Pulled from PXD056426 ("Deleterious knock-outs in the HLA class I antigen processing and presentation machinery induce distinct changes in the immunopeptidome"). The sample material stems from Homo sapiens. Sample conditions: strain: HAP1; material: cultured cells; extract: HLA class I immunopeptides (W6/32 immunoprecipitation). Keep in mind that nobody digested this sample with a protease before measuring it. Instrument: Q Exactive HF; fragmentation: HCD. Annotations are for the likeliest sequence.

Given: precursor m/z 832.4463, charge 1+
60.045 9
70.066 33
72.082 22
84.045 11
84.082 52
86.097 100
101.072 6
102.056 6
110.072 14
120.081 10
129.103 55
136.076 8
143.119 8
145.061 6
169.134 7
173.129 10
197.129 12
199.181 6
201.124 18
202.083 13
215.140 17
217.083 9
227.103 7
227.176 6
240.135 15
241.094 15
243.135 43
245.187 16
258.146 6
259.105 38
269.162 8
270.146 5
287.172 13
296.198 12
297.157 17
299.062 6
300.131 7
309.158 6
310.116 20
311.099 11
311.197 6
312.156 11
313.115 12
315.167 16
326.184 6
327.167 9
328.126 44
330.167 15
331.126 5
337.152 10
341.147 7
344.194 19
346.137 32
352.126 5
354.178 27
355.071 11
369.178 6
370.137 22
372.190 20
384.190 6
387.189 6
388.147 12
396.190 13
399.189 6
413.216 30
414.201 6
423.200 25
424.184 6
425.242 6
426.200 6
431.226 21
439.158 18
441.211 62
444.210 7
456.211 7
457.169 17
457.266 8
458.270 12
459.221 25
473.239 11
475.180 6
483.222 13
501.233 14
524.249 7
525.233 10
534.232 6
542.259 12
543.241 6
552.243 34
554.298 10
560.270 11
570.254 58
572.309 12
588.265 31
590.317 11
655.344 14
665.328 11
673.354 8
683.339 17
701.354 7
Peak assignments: L/I immonium at 86.097 | b7-H2O+ at 570.254 | b2+ at 243.135 | int(SGGG) at 259.105 | b7+ at 588.265 | a2+ at 215.140 | b8-H2O+ at 683.339 | int(GGSI) at 315.167 | y2+ at 245.187 | b3+ at 330.167 | int(GSI-H2O) at 240.135 | b6+ at 501.233 | int(SGG) at 202.083 | b6-H2O+ at 483.222 | y7-H2O+ at 572.309 | E-H2O immonium at 84.045 | a6+ at 473.239 | a7+ at 560.270 | y7+ at 590.317 | S immonium at 60.045 | a8+ at 673.354 | b5+ at 444.210 | b8+ at 701.354 | b5-H2O+ at 426.200 | E immonium at 102.056 | int(GSI) at 258.146 | b4+ at 387.189 | y2-H2O+ at 227.176 | b4-H2O+ at 369.178 | int(ESGG) at 331.126
What it could be: {"LESGGGSIL": "99%"}
Formula: C35H61N9O14 | Calculated mass: 831.4338 Da | Error: +6.3 ppm | Bonds covered: 7 of 8 | Source protein: SUN domain-containing protein 1 (SUN1, O94901) | Species: Homo sapiens | Precursor neutral mass: 831.439 Da | Stretches of unproven order: L1-E2